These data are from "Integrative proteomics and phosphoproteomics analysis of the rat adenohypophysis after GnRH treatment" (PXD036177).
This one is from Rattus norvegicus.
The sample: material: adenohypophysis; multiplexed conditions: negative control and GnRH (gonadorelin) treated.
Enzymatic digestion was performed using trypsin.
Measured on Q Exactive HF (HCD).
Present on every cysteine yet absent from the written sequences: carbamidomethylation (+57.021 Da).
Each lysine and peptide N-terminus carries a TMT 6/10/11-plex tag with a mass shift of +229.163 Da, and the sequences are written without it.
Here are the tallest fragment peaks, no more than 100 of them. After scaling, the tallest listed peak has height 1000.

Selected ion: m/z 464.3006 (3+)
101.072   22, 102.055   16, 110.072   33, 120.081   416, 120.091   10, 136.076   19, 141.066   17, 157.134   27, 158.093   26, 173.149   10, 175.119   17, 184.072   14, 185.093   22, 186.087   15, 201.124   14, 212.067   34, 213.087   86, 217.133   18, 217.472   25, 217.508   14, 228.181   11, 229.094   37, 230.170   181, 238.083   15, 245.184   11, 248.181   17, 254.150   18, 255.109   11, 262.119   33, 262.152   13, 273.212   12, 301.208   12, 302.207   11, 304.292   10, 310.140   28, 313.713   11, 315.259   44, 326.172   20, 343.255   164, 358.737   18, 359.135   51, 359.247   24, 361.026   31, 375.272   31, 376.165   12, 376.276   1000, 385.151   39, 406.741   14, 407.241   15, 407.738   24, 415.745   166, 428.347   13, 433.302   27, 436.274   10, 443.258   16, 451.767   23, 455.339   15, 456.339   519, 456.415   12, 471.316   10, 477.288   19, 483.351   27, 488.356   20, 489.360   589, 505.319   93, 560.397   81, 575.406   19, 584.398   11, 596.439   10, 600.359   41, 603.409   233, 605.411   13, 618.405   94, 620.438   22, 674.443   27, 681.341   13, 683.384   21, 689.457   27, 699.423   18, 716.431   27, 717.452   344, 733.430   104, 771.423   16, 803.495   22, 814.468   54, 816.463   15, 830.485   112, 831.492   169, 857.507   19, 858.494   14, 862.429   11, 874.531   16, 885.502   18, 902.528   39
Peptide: ILFNNAIK (confident)
PTMs: only the fixed ones | Precursor mass error: +3.6 ppm | Share of listed intensity explained: 69% | Bond coverage: 7 of 7 | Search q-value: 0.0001 | Protein's organism: Rattus norvegicus
Explained peaks: 120.081 imm F, 158.093 NA-CO internal, 186.087 NA internal, 229.094 NN internal, 230.170 cleaved tag, 245.184 y2^2+, 262.119 FN internal, 315.259 a1, 343.255 b1, 359.247 y1-NH3, 376.165 FNN internal, 376.276 y1, 428.347 a2, 456.339 b2, 489.360 y2, 560.397 y3, 603.409 b3, 674.443 y4, 689.457 a4, 717.452 b4, 803.495 a5, 814.468 b5-NH3, 831.492 b5, 874.531 a6, 885.502 b6-NH3, 902.528 b6